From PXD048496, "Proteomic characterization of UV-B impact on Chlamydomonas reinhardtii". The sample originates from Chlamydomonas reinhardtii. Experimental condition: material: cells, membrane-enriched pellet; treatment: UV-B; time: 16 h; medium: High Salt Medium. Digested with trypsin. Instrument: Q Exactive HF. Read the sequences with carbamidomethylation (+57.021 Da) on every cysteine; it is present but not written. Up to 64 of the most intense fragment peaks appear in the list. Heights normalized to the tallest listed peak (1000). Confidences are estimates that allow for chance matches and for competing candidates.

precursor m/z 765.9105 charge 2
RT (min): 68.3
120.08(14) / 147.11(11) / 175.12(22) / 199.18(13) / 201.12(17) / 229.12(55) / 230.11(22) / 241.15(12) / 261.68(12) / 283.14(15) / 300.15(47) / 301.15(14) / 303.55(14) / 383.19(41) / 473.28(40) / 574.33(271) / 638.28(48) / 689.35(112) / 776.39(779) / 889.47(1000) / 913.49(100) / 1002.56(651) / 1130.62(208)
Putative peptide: LDATQLLSDTANLR 99%
PTMs: none
Calculated monoisotopic mass: 1529.8049 Da
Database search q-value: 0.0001
Taxon: Chlamydomonas reinhardtii
Explained peaks:
120.08(14) unknown / 147.11(11) unknown / 175.12(22) y1 / 199.18(13) unknown / 201.12(17) a2 / 229.12(55) b2 / 230.11(22) int TQ / 241.15(12) unknown / 261.68(12) unknown / 283.14(15) int ATQ-H2O / 300.15(47) b3 / 301.15(14) int ATQ / 303.55(14) unknown / 383.19(41) b4-H2O / 473.28(40) y4 / 574.33(271) y5 / 638.28(48) unknown / 689.35(112) y6 / 776.39(779) y7 / 889.47(1000) y8 / 913.49(100) unknown / 1002.56(651) y9 / 1130.62(208) y10